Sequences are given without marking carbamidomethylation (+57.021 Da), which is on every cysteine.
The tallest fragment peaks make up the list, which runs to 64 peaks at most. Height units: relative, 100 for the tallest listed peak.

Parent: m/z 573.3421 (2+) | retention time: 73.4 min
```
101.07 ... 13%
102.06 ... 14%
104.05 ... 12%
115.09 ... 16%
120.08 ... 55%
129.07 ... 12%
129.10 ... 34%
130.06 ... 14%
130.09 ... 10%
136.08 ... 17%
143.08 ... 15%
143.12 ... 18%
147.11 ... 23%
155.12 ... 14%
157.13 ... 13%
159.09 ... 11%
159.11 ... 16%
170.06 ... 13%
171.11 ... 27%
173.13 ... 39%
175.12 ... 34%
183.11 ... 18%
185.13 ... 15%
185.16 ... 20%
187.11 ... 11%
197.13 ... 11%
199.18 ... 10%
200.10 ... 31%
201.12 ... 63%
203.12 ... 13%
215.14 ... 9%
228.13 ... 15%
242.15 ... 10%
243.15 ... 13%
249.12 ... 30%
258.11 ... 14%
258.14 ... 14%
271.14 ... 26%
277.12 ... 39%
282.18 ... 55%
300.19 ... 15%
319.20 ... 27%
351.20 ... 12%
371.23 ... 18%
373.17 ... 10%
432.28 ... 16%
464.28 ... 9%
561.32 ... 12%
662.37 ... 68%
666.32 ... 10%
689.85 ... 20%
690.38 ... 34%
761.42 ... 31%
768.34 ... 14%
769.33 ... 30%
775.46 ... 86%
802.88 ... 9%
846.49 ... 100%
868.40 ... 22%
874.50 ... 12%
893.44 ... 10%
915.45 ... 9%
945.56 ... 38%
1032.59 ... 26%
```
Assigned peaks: E immonium 102.06 | y1-H2O 129.10 | y1-NH3 130.09 | int. VA-CO 143.12 | y1 147.11 | int. AI-CO 157.13 | int. SV-CO 159.11 | int. VA 171.11 | a2 173.13 | b2-H2O 183.11 | int. AI 185.13 | int. SV 187.11 | int. IT-H2O 197.13 | b2 201.12 | int. IT 215.14 | int. SVA 258.14 | b3-H2O 282.18 | b3 300.19 | y3 319.20 | b4 371.23 | y4 432.28 | y5 561.32 | y6 662.37 | y7 775.46 | y8 846.49 | y9 945.56 | y10 1032.59
Top hit: LSVAITEITAK (very high)
PTMs: none
Molecular formula: C51H92N12O17
Error: -0.6 ppm
Cleavages seen: 9 of 10
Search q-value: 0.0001
Measured neutral mass: 1144.670 Da
Order taken from the database: T9-A10

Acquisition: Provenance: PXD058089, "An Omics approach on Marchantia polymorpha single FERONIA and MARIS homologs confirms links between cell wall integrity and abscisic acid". Taxon: Marchantia polymorpha. Sample details: run type: fraction series; material: thallus with rhizoids; pooled conditions: Tak-1, Tak-2, Mpfer-1, Mpmri-1; extract: strong cation exchange fractionation; fraction: SCX fraction 7. Protease for the digest: trypsin. Note that the data were acquired on Q Exactive Plus with HCD fragmentation.